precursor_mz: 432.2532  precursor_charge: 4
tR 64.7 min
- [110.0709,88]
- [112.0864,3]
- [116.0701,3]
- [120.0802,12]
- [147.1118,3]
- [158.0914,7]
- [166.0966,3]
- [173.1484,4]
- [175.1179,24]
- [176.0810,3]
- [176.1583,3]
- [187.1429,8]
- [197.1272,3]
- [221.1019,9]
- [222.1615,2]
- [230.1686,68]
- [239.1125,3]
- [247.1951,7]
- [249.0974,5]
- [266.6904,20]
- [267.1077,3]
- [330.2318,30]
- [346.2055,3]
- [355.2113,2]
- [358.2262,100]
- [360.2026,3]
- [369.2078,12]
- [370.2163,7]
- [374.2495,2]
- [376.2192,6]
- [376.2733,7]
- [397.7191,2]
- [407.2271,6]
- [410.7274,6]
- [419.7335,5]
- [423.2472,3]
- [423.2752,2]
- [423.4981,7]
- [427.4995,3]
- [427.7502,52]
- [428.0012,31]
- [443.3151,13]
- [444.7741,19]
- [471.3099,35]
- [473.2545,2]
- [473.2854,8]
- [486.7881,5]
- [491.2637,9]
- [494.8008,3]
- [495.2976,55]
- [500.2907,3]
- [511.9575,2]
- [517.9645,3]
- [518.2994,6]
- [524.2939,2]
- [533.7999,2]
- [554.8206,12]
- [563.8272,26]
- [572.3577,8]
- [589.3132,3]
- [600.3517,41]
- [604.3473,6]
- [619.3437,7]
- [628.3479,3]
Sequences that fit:
1) [TMT6plex]-QIEHTLNEK[TMT6plex]R (prob. 99%)
Modified residues: a TMT 6/10/11-plex tag on the N-terminus and a TMT 6/10/11-plex tag on K9
Monoisotopic mass: 1724.9939 Da
Backbone bonds with an ion: 7 of 9
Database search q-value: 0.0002
Order not fixed by the main ion series: L6-E8
Annotated peaks:
y1: 175.1179
y2^2: 266.6904
y5^2: 444.7741
y6^2: 495.2976
y7^2: 563.8272
y7^3: 376.2192
y8^2: 628.3479
b1: 358.2262
b2: 471.3099
b3: 600.3517
b4^2: 369.2078
b5^2: 419.7335
b9^3: 517.9645
y1-NH3: 158.0914
y6-NH3^2: 486.7881
y7-H2O^2: 554.8206
y8-H2O^2: 619.3437
b4-H2O^2: 360.2026
b5-H2O^2: 410.7274
b7-H2O^2: 524.2939
a1: 330.2318
a2: 443.3151
a3: 572.3577
p-H2O^4: 427.7502
p-NH3^4: 428.0012
internal HT-H2O: 221.1019
internal HT: 239.1125
internal EH-H2O: 249.0974
internal EH: 267.1077
H immonium: 110.0709
R-NH3 immonium: 112.0864
whole tag: 230.1686

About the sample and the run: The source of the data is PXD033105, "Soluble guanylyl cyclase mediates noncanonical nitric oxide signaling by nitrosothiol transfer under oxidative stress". Species listed for the study: Mus musculus and Rattus norvegicus. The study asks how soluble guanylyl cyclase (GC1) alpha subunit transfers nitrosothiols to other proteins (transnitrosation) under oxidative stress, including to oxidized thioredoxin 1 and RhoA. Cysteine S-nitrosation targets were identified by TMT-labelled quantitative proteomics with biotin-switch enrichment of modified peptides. Protein digestion was performed with trypsin. Instrument: Q Exactive HF.